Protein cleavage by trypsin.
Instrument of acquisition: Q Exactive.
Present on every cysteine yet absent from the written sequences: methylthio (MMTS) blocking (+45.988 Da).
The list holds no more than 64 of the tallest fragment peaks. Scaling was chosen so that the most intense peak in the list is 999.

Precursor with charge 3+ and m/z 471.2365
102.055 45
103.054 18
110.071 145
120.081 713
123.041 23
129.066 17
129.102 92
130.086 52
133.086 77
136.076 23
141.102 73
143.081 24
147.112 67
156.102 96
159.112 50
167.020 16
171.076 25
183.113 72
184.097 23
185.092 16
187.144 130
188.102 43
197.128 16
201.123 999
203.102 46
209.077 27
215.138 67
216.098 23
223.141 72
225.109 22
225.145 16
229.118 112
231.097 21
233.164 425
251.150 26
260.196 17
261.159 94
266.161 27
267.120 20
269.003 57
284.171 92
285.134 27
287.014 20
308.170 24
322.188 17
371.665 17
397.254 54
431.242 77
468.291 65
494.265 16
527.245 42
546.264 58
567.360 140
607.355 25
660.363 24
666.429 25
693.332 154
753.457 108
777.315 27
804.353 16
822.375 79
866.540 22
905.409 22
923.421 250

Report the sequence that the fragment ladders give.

The 3+ precursor ion, m/z 471.2365, has neutral mass 1410.688 Da.

The y-ion series, read from the C-terminus, with a start of 19.018 (water plus a proton):
y1 147.112: +128.094 = K
y2 284.171: +137.059 = H
y3 431.242: +147.071 = F
y4 546.264: +115.022 = D
y5 693.332: +147.068 = F
y6 822.375: +129.043 = E
y7 923.421: +101.046 = T
From the end of the y ladder to the whole peptide (MH+): 488.27 = an unassigned stretch

From these steps alone: <488.27>TEFDFHK.

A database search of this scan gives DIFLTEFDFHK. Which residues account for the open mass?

488.27 Da is DIFL, whose residues add up to 488.263.
Calculated mass 1410.682 Da; observed 1410.688 Da.

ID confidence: near certain, 99%
Peak labels:
102.055	immonium E
110.071	immonium H
120.081	immonium F
129.102	y1-H2O+
130.086	y1-NH3+
147.112	y1+
187.144	internal-LT-CO
197.128	internal-LT-H2O
201.123	a2+
203.102	internal-TE-CO
215.138	internal-LT
229.118	b2+
231.097	internal-TE
233.164	internal-IF-CO
261.159	internal-IF
266.161	y2-H2O+
284.171	y2+
285.134	internal-FH
431.242	y3+
546.264	y4+
693.332	y5+
822.375	y6+
905.409	y7-H2O+
923.421	y7+